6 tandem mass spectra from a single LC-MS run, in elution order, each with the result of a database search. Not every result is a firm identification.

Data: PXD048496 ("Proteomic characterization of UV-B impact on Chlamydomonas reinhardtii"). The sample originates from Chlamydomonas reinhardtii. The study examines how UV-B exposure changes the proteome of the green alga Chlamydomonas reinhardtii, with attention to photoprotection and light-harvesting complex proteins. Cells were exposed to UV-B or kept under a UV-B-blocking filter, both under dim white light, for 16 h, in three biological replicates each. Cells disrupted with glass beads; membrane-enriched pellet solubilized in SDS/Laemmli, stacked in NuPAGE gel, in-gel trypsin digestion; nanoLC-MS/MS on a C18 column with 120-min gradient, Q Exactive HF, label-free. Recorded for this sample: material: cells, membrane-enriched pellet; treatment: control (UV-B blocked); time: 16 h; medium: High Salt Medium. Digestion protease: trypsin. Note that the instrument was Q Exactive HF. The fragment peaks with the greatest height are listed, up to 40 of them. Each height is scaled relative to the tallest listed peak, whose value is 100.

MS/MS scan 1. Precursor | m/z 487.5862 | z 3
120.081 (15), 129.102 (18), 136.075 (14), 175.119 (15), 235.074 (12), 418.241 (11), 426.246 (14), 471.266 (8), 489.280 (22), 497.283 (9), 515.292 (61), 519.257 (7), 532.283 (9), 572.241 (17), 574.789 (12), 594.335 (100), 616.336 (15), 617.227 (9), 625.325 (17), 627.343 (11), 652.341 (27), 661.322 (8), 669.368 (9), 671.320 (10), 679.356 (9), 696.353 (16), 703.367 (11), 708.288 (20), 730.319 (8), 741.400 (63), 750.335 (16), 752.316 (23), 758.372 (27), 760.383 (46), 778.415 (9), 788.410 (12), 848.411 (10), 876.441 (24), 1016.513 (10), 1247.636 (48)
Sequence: unknown

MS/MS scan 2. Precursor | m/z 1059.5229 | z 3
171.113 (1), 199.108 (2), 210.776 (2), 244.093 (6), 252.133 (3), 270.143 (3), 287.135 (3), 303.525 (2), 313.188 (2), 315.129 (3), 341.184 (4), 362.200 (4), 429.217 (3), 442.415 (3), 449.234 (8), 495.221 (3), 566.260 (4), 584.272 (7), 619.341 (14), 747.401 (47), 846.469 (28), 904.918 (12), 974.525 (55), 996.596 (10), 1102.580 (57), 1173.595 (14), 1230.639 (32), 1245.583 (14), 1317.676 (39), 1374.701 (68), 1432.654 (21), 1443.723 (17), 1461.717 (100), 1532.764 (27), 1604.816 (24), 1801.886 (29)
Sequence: unknown
Seems to contain ions of: ADGAPTAASGSGAGAGAVGAGLSGGTK/2 at m/z 1058.52, with b3 (244.093), b4 (315.129), y4 (362.200), y5 (449.234), y7 (619.341), y9 (747.401), y10 (846.469), y12 (974.525), y14 (1102.580), y16 (1230.639), y17 (1317.676), y18 (1374.701), y20 (1532.764)

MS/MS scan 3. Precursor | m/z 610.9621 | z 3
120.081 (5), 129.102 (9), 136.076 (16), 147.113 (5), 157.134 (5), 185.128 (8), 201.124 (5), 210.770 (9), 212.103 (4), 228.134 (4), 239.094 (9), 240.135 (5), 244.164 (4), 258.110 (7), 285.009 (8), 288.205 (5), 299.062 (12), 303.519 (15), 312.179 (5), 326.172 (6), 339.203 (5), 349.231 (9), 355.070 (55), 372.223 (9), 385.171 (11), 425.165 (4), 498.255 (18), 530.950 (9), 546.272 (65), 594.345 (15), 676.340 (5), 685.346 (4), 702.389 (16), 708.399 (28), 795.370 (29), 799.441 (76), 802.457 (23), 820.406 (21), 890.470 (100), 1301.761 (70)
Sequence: not identified

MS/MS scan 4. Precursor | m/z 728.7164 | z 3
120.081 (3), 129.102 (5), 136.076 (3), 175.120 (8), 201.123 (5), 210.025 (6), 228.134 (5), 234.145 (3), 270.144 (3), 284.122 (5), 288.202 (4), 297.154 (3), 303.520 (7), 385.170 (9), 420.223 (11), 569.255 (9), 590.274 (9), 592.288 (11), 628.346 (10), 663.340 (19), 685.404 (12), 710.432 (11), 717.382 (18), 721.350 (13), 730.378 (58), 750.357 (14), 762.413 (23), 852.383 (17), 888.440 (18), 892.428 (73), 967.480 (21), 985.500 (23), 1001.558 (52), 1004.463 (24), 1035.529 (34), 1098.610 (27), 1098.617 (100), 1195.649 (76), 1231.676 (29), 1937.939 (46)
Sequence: AASAPSHAGAAPPPPLSLSSELR 0.85
Elemental formula: C95H154N28O31; Share of listed intensity explained: 42%
Marked peaks:
120.081 3 none
129.102 5 none
136.076 3 none
175.120 8 y1
201.123 5 int. LS
210.025 6 none
228.134 5 none
234.145 3 none
270.144 3 none
284.122 5 none
288.202 4 y2
297.154 3 int. GAAP
303.520 7 none
385.170 9 none
420.223 11 none
569.255 9 none
590.274 9 none
592.288 11 b14++
628.346 10 none
663.340 19 none
685.404 12 none
710.432 11 none
717.382 18 none
721.350 13 none
730.378 58 none
750.357 14 b9
762.413 23 none
852.383 17 none
888.440 18 none
892.428 73 b11
967.480 21 none
985.500 23 none
1001.558 52 y9
1004.463 24 none
1035.529 34 none
1098.610 27 none
1098.617 100 y10
1195.649 76 y11
1231.676 29 none
1937.939 46 none

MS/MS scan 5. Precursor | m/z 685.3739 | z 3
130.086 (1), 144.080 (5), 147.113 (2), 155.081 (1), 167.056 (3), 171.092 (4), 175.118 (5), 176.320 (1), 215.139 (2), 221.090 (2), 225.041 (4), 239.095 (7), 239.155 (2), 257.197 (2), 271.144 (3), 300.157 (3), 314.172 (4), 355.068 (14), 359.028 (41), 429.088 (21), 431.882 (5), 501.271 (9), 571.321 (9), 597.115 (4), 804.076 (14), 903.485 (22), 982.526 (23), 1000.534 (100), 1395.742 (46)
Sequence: unidentified

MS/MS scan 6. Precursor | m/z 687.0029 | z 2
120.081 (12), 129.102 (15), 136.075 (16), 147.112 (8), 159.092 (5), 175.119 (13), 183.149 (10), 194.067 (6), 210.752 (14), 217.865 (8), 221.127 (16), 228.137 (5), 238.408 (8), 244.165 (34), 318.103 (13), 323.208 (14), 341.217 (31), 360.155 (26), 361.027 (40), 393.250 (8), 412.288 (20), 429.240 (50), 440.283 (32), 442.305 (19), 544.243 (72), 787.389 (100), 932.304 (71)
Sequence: no confident match